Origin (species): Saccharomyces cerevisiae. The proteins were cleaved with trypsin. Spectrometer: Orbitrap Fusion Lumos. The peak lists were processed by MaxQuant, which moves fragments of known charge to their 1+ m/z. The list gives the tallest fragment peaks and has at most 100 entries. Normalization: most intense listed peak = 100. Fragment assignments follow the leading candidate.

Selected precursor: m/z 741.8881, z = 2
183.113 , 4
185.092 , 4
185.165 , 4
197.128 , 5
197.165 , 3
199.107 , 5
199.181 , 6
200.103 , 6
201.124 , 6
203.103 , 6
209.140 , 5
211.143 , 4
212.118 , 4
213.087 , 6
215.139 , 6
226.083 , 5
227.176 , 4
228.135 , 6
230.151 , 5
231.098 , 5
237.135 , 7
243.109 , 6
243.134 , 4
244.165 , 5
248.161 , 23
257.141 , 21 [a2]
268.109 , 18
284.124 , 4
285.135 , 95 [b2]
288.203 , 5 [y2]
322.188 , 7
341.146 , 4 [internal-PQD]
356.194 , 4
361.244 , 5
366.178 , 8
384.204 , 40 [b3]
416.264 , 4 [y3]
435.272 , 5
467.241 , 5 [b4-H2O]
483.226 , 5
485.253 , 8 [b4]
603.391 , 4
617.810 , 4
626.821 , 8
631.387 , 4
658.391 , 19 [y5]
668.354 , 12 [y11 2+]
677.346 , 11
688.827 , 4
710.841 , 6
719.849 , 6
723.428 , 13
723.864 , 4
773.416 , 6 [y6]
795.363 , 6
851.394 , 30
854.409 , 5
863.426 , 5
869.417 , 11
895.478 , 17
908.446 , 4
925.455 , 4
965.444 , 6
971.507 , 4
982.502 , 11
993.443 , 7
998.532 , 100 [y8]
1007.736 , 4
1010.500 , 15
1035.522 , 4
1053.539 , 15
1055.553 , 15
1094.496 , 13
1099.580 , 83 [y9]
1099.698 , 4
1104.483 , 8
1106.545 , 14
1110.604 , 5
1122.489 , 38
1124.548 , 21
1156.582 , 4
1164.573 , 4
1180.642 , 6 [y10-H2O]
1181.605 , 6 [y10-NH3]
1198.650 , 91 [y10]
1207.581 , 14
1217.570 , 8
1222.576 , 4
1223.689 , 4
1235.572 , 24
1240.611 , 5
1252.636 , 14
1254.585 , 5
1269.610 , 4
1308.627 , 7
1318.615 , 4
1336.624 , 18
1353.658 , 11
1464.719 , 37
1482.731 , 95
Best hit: FHVTPQDIEQLR, probability 99%
Modified residues: none | Monoisotopic mass: 1481.7627 Da | Matched intensity: 39% | Protein match: 5'-3' exoribonuclease 2 (RAT1, Q02792) | Position in protein: 613-624 | Order not shown by the fragments: P5-Q6, I8-E9, L11-R12